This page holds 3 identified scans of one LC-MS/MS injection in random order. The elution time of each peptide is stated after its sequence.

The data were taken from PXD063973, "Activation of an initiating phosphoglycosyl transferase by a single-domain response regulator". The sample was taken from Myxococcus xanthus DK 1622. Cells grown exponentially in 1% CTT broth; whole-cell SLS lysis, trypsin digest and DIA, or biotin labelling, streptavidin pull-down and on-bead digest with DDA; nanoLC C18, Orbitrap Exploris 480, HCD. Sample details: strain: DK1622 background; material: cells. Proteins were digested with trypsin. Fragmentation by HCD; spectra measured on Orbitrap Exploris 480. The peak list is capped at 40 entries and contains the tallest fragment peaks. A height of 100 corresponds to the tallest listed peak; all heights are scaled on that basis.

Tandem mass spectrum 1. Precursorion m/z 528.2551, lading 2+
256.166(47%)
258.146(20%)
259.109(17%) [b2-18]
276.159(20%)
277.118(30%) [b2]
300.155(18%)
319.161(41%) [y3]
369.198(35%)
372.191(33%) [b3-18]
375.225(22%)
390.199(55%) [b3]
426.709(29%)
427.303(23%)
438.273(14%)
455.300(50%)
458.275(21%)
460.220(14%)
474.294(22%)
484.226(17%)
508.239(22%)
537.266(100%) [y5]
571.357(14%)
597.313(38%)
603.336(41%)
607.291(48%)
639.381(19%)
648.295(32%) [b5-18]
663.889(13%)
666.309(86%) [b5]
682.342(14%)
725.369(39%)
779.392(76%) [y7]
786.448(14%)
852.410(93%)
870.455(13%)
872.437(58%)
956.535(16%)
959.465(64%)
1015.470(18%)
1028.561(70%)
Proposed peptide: EFLEFADGK [almost certain]
Retention time: 25.6 min

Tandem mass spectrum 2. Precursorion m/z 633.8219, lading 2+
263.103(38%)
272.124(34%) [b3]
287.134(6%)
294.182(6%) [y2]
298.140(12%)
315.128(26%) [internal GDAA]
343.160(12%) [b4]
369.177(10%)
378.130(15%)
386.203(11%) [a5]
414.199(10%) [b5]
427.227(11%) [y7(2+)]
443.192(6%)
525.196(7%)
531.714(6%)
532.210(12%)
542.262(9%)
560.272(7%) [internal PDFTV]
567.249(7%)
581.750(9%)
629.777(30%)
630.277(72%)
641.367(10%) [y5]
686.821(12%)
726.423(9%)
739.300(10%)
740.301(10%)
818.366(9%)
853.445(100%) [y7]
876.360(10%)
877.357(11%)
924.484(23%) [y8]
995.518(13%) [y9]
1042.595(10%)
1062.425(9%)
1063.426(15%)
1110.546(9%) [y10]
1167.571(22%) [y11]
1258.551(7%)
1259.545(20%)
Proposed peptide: VGDAAPDFTVFK [almost certain]
Looks chimeric with: FDFDIPVGEHGDNYDR, 3+, precursor 632.61. Ions: 263.103 -> b2; 525.196 -> b4; 567.249 -> y4; 739.300 -> y6; 876.360 -> y7; 1062.425 -> y9; 1258.551 -> y11
Retention time: 27.6 min

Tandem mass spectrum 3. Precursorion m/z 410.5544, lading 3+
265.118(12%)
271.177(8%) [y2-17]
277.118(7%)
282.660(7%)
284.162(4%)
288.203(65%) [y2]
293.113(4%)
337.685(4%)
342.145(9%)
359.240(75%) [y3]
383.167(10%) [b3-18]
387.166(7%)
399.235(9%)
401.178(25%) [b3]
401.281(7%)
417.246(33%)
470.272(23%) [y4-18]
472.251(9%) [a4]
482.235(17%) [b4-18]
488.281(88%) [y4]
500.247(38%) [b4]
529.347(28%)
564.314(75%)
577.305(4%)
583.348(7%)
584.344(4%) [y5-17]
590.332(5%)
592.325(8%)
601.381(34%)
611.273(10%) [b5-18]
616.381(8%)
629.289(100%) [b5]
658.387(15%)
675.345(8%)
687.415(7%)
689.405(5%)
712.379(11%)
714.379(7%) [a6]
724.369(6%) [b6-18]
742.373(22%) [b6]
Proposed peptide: ERDVELEAIR [almost certain]
Retention time: 17.2 min